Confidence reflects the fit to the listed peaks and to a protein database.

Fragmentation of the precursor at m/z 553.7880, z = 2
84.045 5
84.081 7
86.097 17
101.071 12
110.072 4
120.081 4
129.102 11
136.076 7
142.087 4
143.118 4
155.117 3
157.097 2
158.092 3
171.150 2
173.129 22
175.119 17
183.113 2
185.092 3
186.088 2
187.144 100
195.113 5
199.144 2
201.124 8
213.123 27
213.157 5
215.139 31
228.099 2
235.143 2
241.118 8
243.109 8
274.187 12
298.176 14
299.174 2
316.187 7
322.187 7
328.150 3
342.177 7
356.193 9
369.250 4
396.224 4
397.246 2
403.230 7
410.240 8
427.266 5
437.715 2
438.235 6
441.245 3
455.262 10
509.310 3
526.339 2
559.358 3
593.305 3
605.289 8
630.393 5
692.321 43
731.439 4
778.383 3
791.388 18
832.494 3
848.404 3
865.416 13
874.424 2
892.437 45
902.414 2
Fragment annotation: y1+ +R = 175.12; y2+ +V = 274.19; y3+ +E = 403.23; y5+ +SD = 605.29; y6+ +S = 692.32; y7+ +V = 791.39; y8+ +T = 892.44; b2+ +TL = 215.14; b3+ +T = 316.19; y1-NH3+ = 158.09; y8-H2O+ = 874.42; y8-H2O++ = 437.72; b3-H2O+ = 298.18; b4-H2O+ = 397.25; a2+ = 187.14; internal-TV-CO = 173.13; internal-TV-H2O = 183.11; internal-TV = 201.12; imm E-H2O = 84.05; imm L/I = 86.10
Peptide candidates:
- TLTVSSDEVR 99%
Modified residues: none; Elemental formula: C45H79N13O19; Calculated mass: 1105.5615 Da; Precursor mass error: -0.1 ppm; Share of listed intensity explained: 61%; Bond coverage: 7 of 9; Protein: Cell shape-determining protein MreB (mreB, A0A7Y4M679); Protein positions: 246-255; Order taken from the database: T1-L2, S6-D7

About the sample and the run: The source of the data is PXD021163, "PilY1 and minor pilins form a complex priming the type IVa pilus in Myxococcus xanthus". Source species: Myxococcus xanthus DK 1622. Experimental condition: strain: DK1622 derivative. The sample was digested using trypsin. For these measurements the instrument was Q Exactive.